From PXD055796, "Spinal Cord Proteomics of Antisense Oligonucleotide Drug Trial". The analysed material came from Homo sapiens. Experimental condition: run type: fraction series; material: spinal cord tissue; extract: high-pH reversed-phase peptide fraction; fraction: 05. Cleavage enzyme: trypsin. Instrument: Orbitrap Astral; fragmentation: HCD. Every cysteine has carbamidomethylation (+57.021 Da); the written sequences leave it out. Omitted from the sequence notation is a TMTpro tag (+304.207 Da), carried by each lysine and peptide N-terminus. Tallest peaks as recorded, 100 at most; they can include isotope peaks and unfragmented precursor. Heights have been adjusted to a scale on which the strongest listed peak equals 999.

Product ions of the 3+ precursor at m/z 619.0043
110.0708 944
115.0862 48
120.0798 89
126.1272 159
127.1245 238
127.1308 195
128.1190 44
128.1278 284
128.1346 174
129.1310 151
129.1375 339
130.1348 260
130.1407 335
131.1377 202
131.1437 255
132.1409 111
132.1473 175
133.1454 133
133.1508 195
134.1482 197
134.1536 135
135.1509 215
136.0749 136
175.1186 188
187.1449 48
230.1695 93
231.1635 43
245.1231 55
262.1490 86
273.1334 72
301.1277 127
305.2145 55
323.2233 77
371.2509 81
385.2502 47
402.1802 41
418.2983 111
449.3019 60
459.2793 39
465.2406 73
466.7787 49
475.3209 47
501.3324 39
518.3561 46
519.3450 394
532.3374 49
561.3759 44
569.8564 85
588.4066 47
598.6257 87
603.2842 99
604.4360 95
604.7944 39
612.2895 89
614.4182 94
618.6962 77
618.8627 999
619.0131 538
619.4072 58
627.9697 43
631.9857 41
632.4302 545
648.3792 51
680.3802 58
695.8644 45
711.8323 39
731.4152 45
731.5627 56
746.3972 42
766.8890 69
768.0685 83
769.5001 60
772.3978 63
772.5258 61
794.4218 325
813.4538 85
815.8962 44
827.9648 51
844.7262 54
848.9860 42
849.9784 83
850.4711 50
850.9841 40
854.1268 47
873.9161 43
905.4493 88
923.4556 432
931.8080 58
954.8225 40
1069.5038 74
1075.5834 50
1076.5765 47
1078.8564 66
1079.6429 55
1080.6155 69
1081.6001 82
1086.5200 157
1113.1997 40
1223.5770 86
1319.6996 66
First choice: LTIHYENGFTISR
Confidence: near certain, 99%
Molecular formula: C78[13C]7H132N20[15N]2O24 | Calculated mass: 1853.9960 Da | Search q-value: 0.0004 | Protein: Beta-2-syntrophin (SNTB2, Q13425) | Species: Homo sapiens | Order taken from the database: N7-I11
Peak labels: H immonium = 110.07, b3 = 632.43, y8 = 923.46, b2 = 519.35, reporter ion = 129.14, reporter ion = 130.14, y7 = 794.42, reporter ion = 128.13, reporter ion = 130.13, reporter ion = 131.14, reporter ion = 127.12, reporter ion = 135.15, reporter ion = 131.14, reporter ion = 134.15, reporter ion = 127.13, reporter ion = 133.15, y1 = 175.12, reporter ion = 132.15, reporter ion = 128.13, reporter ion = 126.13, y9 = 1086.52, reporter ion = 129.13, Y immonium = 136.07, reporter ion = 134.15, reporter ion = 133.15, internal HY = 301.13, reporter ion = 132.14, b1 = 418.30, y10-H2O 2+ = 603.28, a3 = 604.44, b3-H2O = 614.42, y10 2+ = 612.29, F immonium = 120.08, y8-H2O = 905.45, y10 = 1223.58, y2 = 262.15, internal HY-CO = 273.13, y2-NH3 = 245.12, cleaved tag = 305.21, b5 2+ = 466.78, b4 2+ = 385.25, b2-H2O = 501.33